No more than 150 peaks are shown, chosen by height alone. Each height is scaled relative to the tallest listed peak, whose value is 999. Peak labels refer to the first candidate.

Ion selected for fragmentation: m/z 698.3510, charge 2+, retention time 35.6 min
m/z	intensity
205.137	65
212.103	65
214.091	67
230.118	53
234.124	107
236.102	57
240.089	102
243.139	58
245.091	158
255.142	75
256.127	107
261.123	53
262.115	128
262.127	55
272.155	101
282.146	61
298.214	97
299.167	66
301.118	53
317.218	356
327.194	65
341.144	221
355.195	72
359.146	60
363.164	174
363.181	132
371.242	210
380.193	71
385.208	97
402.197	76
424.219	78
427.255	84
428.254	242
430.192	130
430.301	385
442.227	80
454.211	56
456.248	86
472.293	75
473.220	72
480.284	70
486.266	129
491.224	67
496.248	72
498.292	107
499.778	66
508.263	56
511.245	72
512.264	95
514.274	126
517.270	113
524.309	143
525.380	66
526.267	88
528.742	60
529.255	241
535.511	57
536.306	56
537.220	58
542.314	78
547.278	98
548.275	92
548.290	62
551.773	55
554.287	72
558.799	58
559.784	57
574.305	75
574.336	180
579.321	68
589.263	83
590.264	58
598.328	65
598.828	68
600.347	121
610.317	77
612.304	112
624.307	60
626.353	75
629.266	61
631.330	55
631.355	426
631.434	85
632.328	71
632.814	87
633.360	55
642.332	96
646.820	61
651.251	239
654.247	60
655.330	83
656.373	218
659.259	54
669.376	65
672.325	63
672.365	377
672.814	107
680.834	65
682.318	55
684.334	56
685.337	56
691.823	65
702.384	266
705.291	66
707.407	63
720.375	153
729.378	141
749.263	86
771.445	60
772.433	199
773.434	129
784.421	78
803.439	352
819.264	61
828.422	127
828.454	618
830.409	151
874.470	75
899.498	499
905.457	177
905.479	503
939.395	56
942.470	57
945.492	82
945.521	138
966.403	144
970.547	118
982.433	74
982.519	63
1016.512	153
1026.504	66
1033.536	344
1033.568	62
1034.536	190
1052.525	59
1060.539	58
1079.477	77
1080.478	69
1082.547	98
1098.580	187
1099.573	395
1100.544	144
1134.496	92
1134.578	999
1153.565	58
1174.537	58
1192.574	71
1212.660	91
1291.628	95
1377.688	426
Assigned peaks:
317.218: y3 +IGK
430.301: y4 +L
905.479: y8
1033.536: y9 +Q
517.270: y9^2
1134.578: y10 +T
262.115: b2 +NF
363.164: b3 +T
491.224: b4 +Q
651.251: b5 +C[+57.0215]
966.403: b8 +DSL
1079.477: b9 +L
1192.574: b10 +I
1016.512: y9-17
508.263: y9-18^2
632.328: y11-18^2
632.814: y11-17^2
245.091: b2-17
473.220: b4-18
749.263: b6-17
1174.537: b10-18
234.124: a2
1034.536: y9 isotope
1080.478: b9 isotope
Top candidate: NFTQC[+57.0215]DSLLIGK [0.99]
PTMs: carbamidomethylation on C5
Elemental formula: C60H98N16O20S
Precursor mass error: +0.7 ppm
Matched intensity: 25%
Backbone bonds with an ion: 7 of 11
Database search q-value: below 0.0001
Protein match: ABC transporter-associated protein SufB (sufB, A0A0H3C9H3)
Organism: Caulobacter vibrioides
Measured neutral mass: 1394.687 Da
Residues the ladder does not order: N1-F2, D6-L8, G11-K12
Probable second peptide in the scan: AILEAAGVEATVPR (2+), giving b3 298.214, y3 371.242, b4 427.255, b5 498.292, b7 626.353, y6 672.365, y8 828.454, y9 899.498, y11 1099.573, y12 1212.660

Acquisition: The origin of the sample is Caulobacter vibrioides NA1000. Sample conditions: strain: NA1000; medium: PYE. enzyme=trypsin. The data come from timsTOF Pro.